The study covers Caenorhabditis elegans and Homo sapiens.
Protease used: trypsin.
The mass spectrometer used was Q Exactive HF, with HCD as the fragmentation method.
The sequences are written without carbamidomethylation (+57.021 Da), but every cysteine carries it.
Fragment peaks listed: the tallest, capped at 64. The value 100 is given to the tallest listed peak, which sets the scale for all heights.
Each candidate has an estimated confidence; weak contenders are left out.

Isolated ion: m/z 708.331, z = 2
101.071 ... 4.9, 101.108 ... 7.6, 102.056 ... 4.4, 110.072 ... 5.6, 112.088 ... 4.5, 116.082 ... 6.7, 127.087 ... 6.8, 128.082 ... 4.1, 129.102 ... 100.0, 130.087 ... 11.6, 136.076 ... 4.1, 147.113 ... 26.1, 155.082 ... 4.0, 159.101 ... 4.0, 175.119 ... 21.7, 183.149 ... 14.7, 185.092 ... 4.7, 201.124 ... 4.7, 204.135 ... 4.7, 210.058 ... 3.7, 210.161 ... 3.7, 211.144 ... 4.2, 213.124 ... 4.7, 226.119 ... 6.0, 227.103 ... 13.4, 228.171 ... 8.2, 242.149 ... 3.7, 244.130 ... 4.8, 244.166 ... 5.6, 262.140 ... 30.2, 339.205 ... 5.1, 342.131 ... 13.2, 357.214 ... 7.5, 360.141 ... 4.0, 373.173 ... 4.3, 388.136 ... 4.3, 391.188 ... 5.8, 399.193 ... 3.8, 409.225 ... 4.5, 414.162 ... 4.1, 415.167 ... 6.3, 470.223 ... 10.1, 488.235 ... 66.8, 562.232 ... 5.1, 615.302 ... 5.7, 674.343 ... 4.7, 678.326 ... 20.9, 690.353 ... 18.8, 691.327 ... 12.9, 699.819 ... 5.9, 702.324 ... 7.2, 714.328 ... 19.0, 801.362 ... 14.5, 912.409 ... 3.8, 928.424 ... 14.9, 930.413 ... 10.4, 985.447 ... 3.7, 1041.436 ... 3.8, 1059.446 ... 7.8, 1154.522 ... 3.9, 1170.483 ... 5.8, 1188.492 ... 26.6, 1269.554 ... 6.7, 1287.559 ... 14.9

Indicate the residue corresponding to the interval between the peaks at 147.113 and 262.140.
The spacing of 115.027 matches aspartate (D), whose residue mass is 115.027.

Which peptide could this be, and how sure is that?
1. KVEEESPEPEDK | very high

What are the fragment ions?
a1 at 101.108, immonium E at 102.056, y1-H2O at 129.102, y1-NH3 at 130.087, y1 at 147.113, int SP at 185.092, b2-H2O at 210.161, b2-NH3 at 211.144, int PE at 227.103, b2 at 228.171, y2-H2O at 244.130, y2 at 262.140, b3-H2O at 339.205, int PED at 342.131, b3 at 357.214, y3-H2O at 373.173, int EEE at 388.136, y3 at 391.188, y4-H2O at 470.223, y4 at 488.235, b5 at 615.302, p-NH3 2+ at 699.819, b6 at 702.324, y6 at 714.328, y7 at 801.362, y8-H2O at 912.409, b8 at 928.424, y8 at 930.413, y9-H2O at 1041.436, y9 at 1059.446, b10 at 1154.522, y10-H2O at 1170.483, y10 at 1188.492, b11 at 1269.554, y11 at 1287.559